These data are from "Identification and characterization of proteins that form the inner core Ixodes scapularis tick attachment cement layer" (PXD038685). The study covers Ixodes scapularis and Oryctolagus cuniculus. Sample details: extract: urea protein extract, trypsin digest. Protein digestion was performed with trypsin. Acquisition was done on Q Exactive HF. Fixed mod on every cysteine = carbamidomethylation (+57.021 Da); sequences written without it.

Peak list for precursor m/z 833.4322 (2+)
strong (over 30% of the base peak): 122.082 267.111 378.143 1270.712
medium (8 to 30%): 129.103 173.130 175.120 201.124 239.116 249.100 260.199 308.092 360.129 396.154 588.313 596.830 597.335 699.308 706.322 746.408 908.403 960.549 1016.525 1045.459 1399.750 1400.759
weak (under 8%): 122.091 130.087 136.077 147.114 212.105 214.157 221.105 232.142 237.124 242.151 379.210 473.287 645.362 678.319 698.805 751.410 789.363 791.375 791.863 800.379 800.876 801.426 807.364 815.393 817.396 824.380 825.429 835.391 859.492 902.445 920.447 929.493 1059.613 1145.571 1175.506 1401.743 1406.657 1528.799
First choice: HEEPNVTITQQELK
Assignment confidence: firm
Next best: none
Modified residues: none
Calculated monoisotopic mass: 1664.8370 Da
Explained intensity: 55%
Bonds covered: 10 of 13
Observed mass: 1664.850 Da
Residues the ladder does not order: P4-N5, Q10-E12
Peak identities:
y1-H2O: 129.103
y1-NH3: 130.087
y1: 147.114
int(VT-CO): 173.130
int(VT): 201.124
int(PN): 212.105
a2: 239.116
b2-H2O: 249.100
y2: 260.199
b2: 267.111
b3-H2O: 378.143
b3: 396.154
y5: 645.362
b6: 706.322
y6: 746.408
b7-H2O: 789.363
b7: 807.364
y7: 859.492
b8-H2O: 902.445
b8: 920.447
y8: 960.549
y9: 1059.613
y11: 1270.712
y12: 1399.750
y12 iso1: 1400.759
b12: 1406.657
y13: 1528.799